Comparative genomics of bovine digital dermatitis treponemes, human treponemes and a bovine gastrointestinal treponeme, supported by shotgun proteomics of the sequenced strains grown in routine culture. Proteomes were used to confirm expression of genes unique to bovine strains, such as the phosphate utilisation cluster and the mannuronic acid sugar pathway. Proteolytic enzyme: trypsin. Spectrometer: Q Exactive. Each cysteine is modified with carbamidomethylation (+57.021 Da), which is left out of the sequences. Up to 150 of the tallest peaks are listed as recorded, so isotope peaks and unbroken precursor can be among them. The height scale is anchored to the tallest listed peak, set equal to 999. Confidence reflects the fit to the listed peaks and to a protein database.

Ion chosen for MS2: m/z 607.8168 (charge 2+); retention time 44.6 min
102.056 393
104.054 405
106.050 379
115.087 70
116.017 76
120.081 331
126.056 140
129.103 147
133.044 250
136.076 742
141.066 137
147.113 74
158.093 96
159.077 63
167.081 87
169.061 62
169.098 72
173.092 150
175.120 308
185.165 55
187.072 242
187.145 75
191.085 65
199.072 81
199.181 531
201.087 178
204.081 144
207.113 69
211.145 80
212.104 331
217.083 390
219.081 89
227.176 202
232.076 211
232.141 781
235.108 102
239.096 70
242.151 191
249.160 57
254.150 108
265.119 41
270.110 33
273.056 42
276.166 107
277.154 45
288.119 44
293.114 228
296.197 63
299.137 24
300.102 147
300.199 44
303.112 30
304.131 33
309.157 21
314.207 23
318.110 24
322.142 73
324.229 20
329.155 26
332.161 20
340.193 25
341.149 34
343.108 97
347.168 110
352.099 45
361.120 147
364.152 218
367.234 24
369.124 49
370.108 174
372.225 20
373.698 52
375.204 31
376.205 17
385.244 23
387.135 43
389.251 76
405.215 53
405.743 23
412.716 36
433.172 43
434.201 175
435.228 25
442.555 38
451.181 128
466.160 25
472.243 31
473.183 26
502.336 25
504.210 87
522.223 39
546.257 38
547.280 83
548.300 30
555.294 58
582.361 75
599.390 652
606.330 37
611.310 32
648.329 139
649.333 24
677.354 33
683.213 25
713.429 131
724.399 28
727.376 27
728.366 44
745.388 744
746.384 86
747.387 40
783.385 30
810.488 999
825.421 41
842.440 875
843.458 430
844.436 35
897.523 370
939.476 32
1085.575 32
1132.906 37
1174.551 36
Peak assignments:
ion	m/z
y1 +R	175.120
y2 +T	276.166
y3 +L	389.251
y4 +L	502.336
y5 +P	599.390
y5 2+	300.199
y6 +N	713.429
y7 +P	810.488
y7 2+	405.743
y8 +S	897.523
y10 +GM	1085.575
b2 +EG	187.072
b3 +M	318.110
b9	939.476
y1-NH3	158.093
y3-NH3	372.225
y5-NH3	582.361
b2-H2O	169.061
b3-H2O	300.102
b4-H2O	387.135
a1	102.056
a2	159.077
SPN internal	299.137
PNP internal	309.157
PLL internal	324.229
imm. M	104.054
Plausible peptides:
1) EGMSPNPLLTR [99%]
Modifications: none | Elemental formula: C51H87N15O17S | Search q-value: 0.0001 | Order not fixed by the main ion series: none